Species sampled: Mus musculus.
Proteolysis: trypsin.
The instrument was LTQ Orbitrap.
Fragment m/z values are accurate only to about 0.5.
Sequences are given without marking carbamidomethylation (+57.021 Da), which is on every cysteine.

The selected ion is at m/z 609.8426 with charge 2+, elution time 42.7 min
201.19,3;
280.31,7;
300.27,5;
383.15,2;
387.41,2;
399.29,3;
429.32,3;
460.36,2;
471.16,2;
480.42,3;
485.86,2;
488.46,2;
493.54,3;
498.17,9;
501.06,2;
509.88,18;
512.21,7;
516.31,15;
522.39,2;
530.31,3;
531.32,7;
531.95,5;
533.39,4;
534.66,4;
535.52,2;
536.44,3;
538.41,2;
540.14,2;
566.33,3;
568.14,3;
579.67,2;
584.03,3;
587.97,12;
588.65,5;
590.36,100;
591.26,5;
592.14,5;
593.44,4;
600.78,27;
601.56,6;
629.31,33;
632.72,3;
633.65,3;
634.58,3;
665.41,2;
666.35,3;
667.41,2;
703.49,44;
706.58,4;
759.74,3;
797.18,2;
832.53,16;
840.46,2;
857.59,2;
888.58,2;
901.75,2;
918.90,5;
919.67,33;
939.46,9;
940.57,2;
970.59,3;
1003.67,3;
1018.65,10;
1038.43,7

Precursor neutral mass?
That works out to 1217.671 Da: (m/z − 1.00728) × 2.

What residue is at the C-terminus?
Arginine [R].

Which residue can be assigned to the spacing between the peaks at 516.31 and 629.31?
Here the gap is 113.00, a match for leucine or isoleucine (L/I) with its residue mass of 113.08.

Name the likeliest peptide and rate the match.
AEVSELPNVVR[Label:13C(6)] (0.99)

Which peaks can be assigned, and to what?
201.19: b2, 280.31: y2, 300.27: b3, 498.17: b5-H2O, 509.88: y9^2, 516.31: b5, 590.36: y5, 591.26: y5 M+1, 600.78: parent-H2O^2, 629.31: b6, 703.49: y6, 832.53: y7, 840.46: b8, 919.67: y8, 939.46: b9, 940.57: b9 M+1, 1018.65: y9

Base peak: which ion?
The signal at m/z 590.36 corresponds to y5, namely the last 5 residues (PNVVR), charge 1+.

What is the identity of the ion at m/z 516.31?
m/z 516.31: b5, the first 5 residues (AEVSE), charge 1+.